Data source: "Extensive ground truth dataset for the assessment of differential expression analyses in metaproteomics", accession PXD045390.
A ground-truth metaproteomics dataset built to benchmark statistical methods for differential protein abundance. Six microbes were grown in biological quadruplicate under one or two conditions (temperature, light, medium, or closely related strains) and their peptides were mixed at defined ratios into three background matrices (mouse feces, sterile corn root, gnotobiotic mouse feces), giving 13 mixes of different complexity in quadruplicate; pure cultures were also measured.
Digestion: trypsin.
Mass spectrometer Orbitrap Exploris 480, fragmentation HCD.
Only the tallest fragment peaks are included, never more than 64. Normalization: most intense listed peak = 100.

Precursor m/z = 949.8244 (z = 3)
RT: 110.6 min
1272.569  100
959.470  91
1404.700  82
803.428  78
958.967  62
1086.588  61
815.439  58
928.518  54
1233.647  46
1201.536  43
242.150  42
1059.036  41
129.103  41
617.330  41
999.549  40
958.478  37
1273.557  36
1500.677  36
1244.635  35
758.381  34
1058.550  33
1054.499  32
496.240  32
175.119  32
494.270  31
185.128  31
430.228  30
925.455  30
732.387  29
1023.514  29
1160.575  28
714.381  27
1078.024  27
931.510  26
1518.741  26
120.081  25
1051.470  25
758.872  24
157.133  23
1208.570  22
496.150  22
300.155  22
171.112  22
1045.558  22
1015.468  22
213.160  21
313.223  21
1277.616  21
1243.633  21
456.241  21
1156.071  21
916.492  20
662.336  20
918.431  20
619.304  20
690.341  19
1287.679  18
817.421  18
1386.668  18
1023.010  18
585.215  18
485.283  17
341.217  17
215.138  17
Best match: LGAVDYLAKPADADDVFSALTQRPGEK
Reliability: 99%
Precursor error: +2.2 ppm
Matched intensity: 53%
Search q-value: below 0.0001
Measured neutral mass: 2846.451 Da
Explained peaks: 120.081 is imm(F), 129.103 is y1-H2O, 157.133 is int. LA-CO, 171.112 is b2, 185.128 is int. LA, 215.138 is int. LT, 242.150 is b3, 313.223 is a4, 341.217 is b4, 430.228 is y4, 456.241 is b5, 585.215 is int. PADADD, 617.330 is y11^2, 619.304 is b6, 714.381 is y6, 732.387 is b7, 758.381 is b15^2, 803.428 is b8, 815.439 is y7, 817.421 is y15^2, 928.518 is y8, 931.510 is b9, 958.967 is y18^2, 959.470 is y18^2 iso1, 999.549 is y9, 1023.010 is y19^2, 1023.514 is y19^2 iso1, 1058.550 is y20^2, 1059.036 is b21-NH3^2, 1086.588 is y10, 1233.647 is y11
Another precursor seems to contribute: ELGVDIAM[+15.9949]EC[+57.0215]TGIFTAR, charge 2, m/z 949.95; its peaks: 175.119 is y1, 300.155 is b3, 494.270 is y4, 925.455 is y8, 1054.499 is y9, 1201.536 is y10, 1272.569 is y11, 1500.677 is y13